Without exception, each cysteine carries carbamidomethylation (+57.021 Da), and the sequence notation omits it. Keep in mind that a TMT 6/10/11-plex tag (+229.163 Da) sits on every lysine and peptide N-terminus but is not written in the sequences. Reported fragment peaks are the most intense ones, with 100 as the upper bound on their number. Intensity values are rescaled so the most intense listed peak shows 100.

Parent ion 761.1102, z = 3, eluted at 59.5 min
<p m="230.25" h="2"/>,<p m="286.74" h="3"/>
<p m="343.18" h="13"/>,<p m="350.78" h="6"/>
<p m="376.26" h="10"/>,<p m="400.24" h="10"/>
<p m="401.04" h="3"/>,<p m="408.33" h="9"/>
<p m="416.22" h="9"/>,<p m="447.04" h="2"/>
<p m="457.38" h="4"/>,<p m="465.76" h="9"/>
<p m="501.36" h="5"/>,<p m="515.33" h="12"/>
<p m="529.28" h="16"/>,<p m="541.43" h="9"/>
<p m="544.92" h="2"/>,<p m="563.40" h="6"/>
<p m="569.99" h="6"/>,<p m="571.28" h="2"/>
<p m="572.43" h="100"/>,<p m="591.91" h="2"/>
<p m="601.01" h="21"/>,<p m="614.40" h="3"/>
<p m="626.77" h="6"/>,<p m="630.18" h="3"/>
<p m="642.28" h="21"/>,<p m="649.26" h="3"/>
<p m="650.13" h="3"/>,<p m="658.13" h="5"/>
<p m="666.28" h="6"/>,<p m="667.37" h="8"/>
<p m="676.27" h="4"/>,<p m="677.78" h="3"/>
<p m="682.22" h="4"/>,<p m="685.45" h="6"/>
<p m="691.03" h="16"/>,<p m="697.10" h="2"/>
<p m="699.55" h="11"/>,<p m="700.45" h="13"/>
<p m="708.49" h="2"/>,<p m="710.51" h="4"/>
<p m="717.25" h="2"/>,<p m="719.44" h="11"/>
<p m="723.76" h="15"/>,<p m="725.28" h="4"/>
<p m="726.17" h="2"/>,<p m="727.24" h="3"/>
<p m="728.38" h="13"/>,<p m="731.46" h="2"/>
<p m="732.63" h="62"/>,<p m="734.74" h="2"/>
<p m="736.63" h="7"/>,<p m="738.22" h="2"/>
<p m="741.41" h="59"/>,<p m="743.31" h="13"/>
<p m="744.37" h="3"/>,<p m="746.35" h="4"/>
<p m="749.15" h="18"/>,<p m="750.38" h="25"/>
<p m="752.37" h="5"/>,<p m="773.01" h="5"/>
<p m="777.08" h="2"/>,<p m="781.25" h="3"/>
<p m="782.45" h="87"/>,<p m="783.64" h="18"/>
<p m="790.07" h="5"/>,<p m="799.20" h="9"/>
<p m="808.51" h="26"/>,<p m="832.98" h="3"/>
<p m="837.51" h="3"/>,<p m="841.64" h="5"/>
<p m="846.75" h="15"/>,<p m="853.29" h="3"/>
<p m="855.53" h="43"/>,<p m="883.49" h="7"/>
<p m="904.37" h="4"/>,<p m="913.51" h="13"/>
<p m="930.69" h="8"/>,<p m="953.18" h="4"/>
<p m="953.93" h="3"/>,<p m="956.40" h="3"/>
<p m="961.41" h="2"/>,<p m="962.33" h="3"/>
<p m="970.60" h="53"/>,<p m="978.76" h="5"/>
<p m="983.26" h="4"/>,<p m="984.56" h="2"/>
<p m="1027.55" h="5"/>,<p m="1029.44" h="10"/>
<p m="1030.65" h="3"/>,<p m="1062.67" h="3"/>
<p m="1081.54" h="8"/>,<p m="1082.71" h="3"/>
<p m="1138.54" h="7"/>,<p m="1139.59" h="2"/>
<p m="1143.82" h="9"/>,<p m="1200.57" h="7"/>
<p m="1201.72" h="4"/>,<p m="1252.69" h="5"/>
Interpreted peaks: 376.26 = y1 | 572.43 = y3 | 685.45 = y4 | 343.18 = y4²⁺ | 782.45 = y5 | 883.49 = y6 | 984.56 = y7 | 541.43 = y8²⁺ | 569.99 = y9²⁺ | 1252.69 = y10 | 563.40 = b3 | 700.45 = b4 | 400.24 = b5²⁺ | 930.69 = b6 | 465.76 = b6²⁺ | 1029.44 = b7 | 515.33 = b7²⁺ | 1143.82 = b8 | 1200.57 = b9 | 601.01 = b9²⁺ | 750.38 = b12²⁺ | 799.20 = b13²⁺ | 855.53 = b14²⁺ | 691.03 = b11-H2O²⁺ | 846.75 = b14-H2O²⁺ | 783.64 = y5 13C | 1201.72 = b9 13C
Best match: YLGHVMVNGPTTPIPVK 99%
Molecular formula: C100[13C]8H175N23[15N]2O26S; Calculated monoisotopic mass: 2280.3070 Da; Error: +0.8 ppm; Explained intensity: 46%; Protein's organism: Homo sapiens; Neutral mass: 2280.309 Da

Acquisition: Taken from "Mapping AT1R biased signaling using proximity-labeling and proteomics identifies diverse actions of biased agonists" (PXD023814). Source species: Homo sapiens. Experimental condition: material: cells (streptavidin-enriched proximity-labeled proteins); genotype: doxycycline-inducible AT1R-APEX overexpression; extract: biotin-streptavidin enrichment; method: TMT multiplexed labeling, Orbitrap. The digest was prepared with trypsin. Peptide fragmentation: CID. The fragment scans are low resolution (about ±0.5 m/z).